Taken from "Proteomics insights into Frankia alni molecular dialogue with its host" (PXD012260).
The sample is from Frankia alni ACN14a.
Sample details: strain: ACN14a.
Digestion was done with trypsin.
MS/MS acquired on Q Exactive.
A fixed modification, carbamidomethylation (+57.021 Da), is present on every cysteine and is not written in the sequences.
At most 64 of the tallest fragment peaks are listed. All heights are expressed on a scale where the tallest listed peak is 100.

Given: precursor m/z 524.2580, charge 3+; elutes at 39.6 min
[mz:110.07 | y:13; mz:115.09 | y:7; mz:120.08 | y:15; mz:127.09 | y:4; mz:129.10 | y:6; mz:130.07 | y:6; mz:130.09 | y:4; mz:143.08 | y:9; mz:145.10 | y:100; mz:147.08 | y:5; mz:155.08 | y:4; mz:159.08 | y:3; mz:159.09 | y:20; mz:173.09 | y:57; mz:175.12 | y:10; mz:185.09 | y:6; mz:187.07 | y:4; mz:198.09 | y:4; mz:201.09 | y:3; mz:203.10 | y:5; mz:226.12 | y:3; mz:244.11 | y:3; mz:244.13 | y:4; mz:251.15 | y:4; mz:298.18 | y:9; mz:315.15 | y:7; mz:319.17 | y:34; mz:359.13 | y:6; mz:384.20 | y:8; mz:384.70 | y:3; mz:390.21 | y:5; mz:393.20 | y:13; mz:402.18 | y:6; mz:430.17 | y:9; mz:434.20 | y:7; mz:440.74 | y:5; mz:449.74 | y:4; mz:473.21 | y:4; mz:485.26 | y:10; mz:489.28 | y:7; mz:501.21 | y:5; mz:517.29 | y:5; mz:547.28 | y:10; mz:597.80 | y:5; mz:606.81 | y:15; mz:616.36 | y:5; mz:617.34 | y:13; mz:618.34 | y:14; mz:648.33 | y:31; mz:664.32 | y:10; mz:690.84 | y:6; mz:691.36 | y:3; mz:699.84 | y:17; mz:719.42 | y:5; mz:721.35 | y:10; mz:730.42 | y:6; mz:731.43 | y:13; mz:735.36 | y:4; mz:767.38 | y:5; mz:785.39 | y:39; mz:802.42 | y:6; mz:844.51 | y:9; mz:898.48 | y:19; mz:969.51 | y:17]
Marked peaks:
110.07,imm(H)
115.09,internal AA-CO
143.08,internal AA
145.10,a2
155.08,b2-H2O
159.08,internal AD-CO
159.09,imm(W)
173.09,b2
175.12,y1
187.07,internal AD
226.12,b3-H2O
244.11,internal GW
244.13,b3
251.15,internal LH
315.15,internal GWA
319.17,y3
359.13,internal DGW
393.20,y7++
430.17,internal ADGW
434.20,y4
440.74,y8-H2O++
449.74,y8++
485.26,y9++
547.28,y5
597.80,y11-H2O++
606.81,y11++
648.33,y6
664.32,y12++
690.84,y13-H2O++
699.84,y13++
735.36,y14++
767.38,y7-H2O
785.39,y7
898.48,y8
969.51,y9
Proposed sequence: TAADGWALHTIDGSR
Confidence: near certain
Explained intensity: 72%
Bonds covered: 12 of 14
Source protein: Methionine aminopeptidase (map, Q0RJD0)
Observed mass: 1569.752 Da
Order taken from the database: G5-W6, G13-S14
Likely co-fragmented peptide: TTLLQVASGR (2+), giving b2 203.10, y4 390.21, y5 489.28, y6 617.34, y7 730.42